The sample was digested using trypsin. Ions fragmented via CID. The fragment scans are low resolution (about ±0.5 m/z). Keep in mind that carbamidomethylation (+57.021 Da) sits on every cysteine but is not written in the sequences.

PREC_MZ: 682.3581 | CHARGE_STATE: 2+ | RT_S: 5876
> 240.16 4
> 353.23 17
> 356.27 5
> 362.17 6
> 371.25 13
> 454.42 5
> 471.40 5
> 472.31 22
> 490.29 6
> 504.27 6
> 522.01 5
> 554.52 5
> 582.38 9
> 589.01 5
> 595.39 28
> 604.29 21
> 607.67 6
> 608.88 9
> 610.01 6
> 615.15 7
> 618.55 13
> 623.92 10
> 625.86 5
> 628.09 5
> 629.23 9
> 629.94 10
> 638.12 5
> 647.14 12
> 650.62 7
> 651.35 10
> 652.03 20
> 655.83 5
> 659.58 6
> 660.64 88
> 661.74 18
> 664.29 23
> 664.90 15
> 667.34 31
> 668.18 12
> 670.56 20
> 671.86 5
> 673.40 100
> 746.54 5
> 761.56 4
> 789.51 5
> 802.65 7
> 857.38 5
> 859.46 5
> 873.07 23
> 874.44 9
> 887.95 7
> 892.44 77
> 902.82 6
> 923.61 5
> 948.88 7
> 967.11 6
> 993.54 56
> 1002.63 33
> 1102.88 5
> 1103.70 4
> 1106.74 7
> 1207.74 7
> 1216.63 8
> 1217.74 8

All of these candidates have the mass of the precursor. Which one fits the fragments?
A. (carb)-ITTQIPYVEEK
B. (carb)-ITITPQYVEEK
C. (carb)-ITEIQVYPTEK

The answer is (carb)-ITITPQYVEEK, option B. Matches (b and y ions) = 6 for A, 10 for B and 5 for C.

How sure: 85%
Peaks accounted for:
prec-H2O^2	673.40
y7	892.44
y8	993.54
y5	667.34
y10-H2O^2	595.39
b4	472.31
y10^2	604.29
b3-H2O	353.23
b3	371.25
y5+i	668.18
y7-H2O	874.44
y10	1207.74
y4	504.27
b4-H2O	454.42
b2-H2O	240.16